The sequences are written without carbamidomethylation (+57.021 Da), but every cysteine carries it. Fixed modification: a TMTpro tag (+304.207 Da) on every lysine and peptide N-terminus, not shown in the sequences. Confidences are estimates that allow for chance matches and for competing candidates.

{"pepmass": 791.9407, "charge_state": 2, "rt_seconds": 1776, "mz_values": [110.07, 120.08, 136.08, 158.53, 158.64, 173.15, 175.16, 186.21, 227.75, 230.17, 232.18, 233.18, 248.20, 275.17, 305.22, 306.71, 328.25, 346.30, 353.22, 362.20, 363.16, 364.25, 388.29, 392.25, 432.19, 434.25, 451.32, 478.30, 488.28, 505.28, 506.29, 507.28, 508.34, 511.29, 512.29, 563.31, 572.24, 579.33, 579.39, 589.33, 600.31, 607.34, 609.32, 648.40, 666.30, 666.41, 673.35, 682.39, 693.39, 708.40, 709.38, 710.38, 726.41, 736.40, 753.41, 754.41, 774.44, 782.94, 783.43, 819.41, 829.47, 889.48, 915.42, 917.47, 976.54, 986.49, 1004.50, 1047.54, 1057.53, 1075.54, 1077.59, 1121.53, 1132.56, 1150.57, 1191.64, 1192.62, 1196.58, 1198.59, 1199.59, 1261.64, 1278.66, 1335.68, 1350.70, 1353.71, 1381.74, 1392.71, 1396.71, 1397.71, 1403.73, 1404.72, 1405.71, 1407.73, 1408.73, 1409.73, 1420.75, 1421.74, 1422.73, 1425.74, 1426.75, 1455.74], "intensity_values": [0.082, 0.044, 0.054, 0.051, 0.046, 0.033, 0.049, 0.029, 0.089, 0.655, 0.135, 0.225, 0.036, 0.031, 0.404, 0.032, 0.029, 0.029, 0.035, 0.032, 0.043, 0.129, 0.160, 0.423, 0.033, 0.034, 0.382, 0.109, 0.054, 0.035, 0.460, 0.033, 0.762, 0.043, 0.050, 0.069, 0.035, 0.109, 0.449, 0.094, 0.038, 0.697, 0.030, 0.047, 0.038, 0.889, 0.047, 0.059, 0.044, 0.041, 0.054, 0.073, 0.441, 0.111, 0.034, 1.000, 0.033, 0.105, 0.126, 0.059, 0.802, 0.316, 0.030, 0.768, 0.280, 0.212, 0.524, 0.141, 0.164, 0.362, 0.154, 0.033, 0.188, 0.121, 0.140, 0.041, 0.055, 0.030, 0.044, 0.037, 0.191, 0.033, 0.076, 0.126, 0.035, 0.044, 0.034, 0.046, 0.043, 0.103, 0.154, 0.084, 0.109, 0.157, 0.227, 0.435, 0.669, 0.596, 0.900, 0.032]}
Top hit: SNTFYSAGK (very strong)
Theoretical neutral mass: 1581.8648 Da; Intensity explained: 58%; Bonds covered: 8 of 8; Precursor neutral mass: 1581.867 Da; Residues the ladder does not order: none
Peak identities: 451.32 is y(1), 508.34 is y(2), 666.41 is y(4), 829.47 is y(5), 976.54 is y(6), 1077.59 is y(7), 1191.64 is y(8), 392.25 is b(1), 506.29 is b(2), 607.34 is b(3), 754.41 is b(4), 917.47 is b(5), 1004.50 is b(6), 1075.54 is b(7), 1132.56 is b(8), 648.40 is y(4)-H2O, 488.28 is b(2)-H2O, 589.33 is b(3)-H2O, 736.40 is b(4)-H2O, 986.49 is b(6)-H2O, 1057.53 is b(7)-H2O, 364.25 is a(1), 478.30 is a(2), 726.41 is a(4), 889.48 is a(5), 1047.54 is a(7), 782.94 is parent-H2O++, 783.43 is parent-NH3++, 363.16 is NTF internal, 120.08 is immonium F, 136.08 is immonium Y, 305.22 is intact tag

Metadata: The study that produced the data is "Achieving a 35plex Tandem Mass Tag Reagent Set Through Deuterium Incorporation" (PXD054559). Taxonomy: Homo sapiens. Conditions of this sample: material: cells. Protease used: trypsin. Fragmentation: HCD.